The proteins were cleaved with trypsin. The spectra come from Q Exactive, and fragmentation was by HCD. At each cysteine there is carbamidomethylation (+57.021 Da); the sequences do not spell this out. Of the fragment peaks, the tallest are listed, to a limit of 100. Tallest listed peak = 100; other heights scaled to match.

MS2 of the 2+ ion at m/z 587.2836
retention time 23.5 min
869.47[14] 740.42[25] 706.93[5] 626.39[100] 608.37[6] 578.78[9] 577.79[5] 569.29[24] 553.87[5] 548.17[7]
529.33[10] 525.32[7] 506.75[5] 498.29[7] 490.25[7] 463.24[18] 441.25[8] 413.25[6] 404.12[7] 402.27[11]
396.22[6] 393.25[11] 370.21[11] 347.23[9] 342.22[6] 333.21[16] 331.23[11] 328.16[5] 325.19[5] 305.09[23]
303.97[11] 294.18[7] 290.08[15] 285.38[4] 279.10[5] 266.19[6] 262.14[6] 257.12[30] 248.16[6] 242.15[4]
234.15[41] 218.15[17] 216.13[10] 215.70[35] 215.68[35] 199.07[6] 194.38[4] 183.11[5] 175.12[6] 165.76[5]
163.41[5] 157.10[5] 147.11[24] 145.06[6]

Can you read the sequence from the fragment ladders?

Taking the precursor at m/z 587.2836 with its charge of 2+, we get a neutral mass of 1172.553 Da.

From a start of water plus a proton (19.018), the y ions read from the C-terminal end:
y1 147.11: +128.09 = K
y2 234.15: +87.04 = S
y3 333.21: +99.06 = V
y5 529.33: +196.12 = a gap that fits P + V (order open)
y6 626.39: +97.06 = P
y7 740.42: +114.03 = N
y8 869.47: +129.05 = E
MH+ minus the last y ion: 304.09 = residues not identified by this step

The b ions, taken from the N-terminus, build up from a proton (1.007):
b2 145.06: +144.05 = a gap that fits G + S (order open)
b3 305.09: +160.03 = C(+57.02)
b5 548.17: +243.08 = a gap that fits D + Q, or E + N (order open)

The steps fix [144.05]CENP[196.12]VSK, where a mass stands for residues that they leave open.

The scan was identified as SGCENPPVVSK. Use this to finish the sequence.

144.05 = SG (calculated 144.053)
196.12 = PV (calculated 196.121)
The whole peptide comes to 1172.550 Da, against 1172.553 measured.

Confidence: confident, 99%
Peak annotations:
b2 145.06
y1 147.11
y2-H2O 216.13
y2 234.15
int. CE 290.08
int. PPV 294.18
b3 305.09
y3 333.21
int. PPVV 393.25
int. CEN 404.12
y9-NH3(2+) 506.75
y5 529.33
b5 548.17
y6-H2O 608.37
y6 626.39
y7 740.42
y8 869.47